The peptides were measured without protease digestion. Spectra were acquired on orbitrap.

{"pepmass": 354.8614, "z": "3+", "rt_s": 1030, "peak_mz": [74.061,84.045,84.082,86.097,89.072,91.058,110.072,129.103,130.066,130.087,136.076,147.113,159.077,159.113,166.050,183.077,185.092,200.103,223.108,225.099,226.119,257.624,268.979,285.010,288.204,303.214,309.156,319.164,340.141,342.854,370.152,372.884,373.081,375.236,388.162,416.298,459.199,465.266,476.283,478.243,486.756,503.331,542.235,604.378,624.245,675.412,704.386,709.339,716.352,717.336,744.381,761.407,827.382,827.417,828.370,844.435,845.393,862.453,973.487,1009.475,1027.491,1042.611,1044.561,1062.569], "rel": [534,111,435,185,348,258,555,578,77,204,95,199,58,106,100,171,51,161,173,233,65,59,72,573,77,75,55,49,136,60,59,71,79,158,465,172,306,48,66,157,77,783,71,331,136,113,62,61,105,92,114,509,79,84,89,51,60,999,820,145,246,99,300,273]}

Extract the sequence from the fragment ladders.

The precursor is at m/z 354.8614, its charge is 3+, and its neutral mass is 1061.562 Da.

y series (read from the C-terminus; start 19.018, water plus a proton):
y1 147.113: +128.095 = K
y2 303.214: +156.101 = R
y3 416.298: +113.084 = L/I
y4 503.331: +87.033 = S
y5 604.378: +101.047 = T
y6 675.412: +71.034 = A
From the last y ion to the intact peptide (MH+): 387.16 = an unread stretch

b series, read from the N-terminus, beginning at a proton (1.007):
b2 225.099: +224.092 = a gap (could be H + S, in either order)
b3 388.162: +163.063 = Y
b4 459.199: +71.037 = A

Combined: (224.092 Da)YATSLRK. These steps give only the mass of each gap. Any L could be I.

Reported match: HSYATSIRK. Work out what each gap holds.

224.092: HS, 224.091 by calculation
Peptide mass: 1061.562 Da (calculated).

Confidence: very high, 99%
Assigned peaks: y_1²⁺ 74.061, imm(K-NH3) 84.082, imm(L/I) 86.097, imm(H) 110.072, y_1-H2O 129.103, y_1-NH3 130.087, imm(Y) 136.076, y_1 147.113, b_2 225.099, y_2 303.214, b_3-H2O 370.152, b_3 388.162, y_3 416.298, b_4 459.199, y_4 503.331, b_5-H2O 542.235, y_5 604.378, y_6 675.412, precursor 1062.569